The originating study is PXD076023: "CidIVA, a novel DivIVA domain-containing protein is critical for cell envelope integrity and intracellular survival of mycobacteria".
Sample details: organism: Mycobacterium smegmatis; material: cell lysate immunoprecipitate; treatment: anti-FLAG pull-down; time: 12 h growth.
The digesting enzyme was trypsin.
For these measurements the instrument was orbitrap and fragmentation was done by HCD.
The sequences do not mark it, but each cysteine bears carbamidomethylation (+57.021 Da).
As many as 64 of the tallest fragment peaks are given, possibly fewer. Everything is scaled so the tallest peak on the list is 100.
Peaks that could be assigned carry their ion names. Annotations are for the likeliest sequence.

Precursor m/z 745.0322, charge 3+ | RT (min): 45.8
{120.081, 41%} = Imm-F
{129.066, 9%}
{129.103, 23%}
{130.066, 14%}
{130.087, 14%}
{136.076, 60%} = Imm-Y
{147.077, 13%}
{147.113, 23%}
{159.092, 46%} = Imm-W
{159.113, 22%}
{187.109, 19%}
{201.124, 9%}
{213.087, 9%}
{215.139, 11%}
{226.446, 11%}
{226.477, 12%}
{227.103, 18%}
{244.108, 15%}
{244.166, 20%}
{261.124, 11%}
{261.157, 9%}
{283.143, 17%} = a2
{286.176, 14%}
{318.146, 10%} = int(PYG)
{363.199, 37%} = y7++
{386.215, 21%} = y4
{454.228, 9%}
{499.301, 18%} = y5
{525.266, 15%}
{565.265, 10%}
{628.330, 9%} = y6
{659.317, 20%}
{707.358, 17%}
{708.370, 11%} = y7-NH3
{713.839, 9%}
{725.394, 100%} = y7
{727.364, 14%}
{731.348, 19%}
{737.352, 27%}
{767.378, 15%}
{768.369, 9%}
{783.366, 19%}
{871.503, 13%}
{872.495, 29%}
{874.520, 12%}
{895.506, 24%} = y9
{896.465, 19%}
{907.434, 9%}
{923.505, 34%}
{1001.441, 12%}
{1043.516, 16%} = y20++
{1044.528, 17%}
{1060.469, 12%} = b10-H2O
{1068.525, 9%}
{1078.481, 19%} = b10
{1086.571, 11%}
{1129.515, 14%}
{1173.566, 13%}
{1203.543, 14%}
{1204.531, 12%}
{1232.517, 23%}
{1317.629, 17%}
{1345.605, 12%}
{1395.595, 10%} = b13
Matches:
1. FYGSAHAGTWPYGLPELPGGR, probability 0.90
PTMs: none | Calculated monoisotopic mass: 2232.0752 Da | Matched intensity: 38% | Cleavages seen: 8 of 20 | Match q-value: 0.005 | Precursor neutral mass: 2232.075 Da | Residues whose order the peaks leave open: Y2-W10, P11-Y12, P18-R21